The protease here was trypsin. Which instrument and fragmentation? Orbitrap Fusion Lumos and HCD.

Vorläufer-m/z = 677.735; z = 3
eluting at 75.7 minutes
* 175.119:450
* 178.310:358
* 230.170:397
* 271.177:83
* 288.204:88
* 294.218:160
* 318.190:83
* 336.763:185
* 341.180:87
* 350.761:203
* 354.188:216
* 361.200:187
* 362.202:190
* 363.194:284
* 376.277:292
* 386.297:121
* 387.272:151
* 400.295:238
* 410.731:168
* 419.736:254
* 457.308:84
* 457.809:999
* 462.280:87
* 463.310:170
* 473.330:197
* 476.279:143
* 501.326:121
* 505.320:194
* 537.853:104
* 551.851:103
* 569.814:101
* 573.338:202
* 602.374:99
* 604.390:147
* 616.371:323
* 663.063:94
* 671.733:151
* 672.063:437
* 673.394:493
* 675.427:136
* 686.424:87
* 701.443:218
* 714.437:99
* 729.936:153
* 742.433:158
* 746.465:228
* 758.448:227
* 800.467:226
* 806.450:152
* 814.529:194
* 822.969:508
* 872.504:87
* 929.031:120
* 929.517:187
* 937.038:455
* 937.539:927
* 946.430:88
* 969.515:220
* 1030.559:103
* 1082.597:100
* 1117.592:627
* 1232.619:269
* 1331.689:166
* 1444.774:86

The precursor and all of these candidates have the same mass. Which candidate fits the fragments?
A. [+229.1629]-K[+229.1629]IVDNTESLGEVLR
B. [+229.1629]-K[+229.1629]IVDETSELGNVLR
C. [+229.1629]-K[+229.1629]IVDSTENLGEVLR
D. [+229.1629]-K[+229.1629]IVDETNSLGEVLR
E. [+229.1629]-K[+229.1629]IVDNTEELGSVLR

Candidate C: [+229.1629]-K[+229.1629]IVDSTENLGEVLR.

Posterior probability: 99%
Marked peaks:
175.119 → y1
230.170 → cleaved tag
271.177 → y2-NH3
288.204 → y2
294.218 → b1++
350.761 → b2++
387.272 → y3
400.295 → b3++
457.809 → b4++
501.326 → b5++
551.851 → b6++
573.338 → y5
616.371 → b7++
671.733 → precursor-H2O+++
672.063 → precursor-NH3+++
673.394 → b8++
686.424 → y6
729.936 → b9++
758.448 → b10++
800.467 → y7
822.969 → b11++
872.504 → b12++
929.517 → y8
1030.559 → y9
1117.592 → y10
1232.619 → y11
1331.689 → y12
1444.774 → y13
Another precursor seems to contribute: [+229.1629]-GVTTIIGGGDSVAAVEK[+229.1629]/3 at m/z 678.06, with y1 376.277, y2 505.320, y3 604.390, y4 675.427, b5 701.443, y5 746.465, b6 814.529